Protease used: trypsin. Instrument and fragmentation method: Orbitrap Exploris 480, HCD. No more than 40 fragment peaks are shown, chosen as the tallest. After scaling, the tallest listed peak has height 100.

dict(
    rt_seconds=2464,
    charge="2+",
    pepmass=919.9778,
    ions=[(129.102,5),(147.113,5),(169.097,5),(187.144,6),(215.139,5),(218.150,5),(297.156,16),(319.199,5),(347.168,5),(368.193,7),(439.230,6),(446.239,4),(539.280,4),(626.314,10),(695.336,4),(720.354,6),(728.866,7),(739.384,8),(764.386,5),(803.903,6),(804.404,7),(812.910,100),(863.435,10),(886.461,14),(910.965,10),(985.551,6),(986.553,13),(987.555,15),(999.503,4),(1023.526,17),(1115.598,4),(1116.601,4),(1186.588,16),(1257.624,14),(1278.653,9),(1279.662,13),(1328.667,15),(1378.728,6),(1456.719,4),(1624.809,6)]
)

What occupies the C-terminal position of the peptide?
Lysine (K)

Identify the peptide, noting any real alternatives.
1. LTPAQAAYHFISGYTAK (firm, 99%)

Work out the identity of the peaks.
y1-H2O 129.102 | y1 147.113 | internal PA 169.097 | a2 187.144 | b2 215.139 | y2 218.150 | internal PAQ 297.156 | y3 319.199 | internal PAQA 368.193 | internal PAQAA 439.230 | y5 539.280 | y6 626.314 | y13-NH3^2 720.354 | y13^2 728.866 | y14^2 764.386 | y15-H2O^2 803.903 | y15-NH3^2 804.404 | y15^2 812.910 | y16^2 863.435 | y8 886.461 | precursor-H2O^2 910.965 | y9 1023.526 | y10 1186.588 | y11 1257.624 | y12 1328.667 | y13 1456.719 | y15 1624.809

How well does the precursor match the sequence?
Error +2.6 ppm vs. calculated m/z 919.9754.

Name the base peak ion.
m/z 812.910 is assigned as y15^2, that is, the last 15 residues (PAQAAYHFISGYTAK), charge 2+.

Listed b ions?
b2.

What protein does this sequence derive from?
Phosphoenolpyruvate carboxykinase (ATP) (pckA, F0RDJ9, Cellulophaga lytica), residues 363 to 379.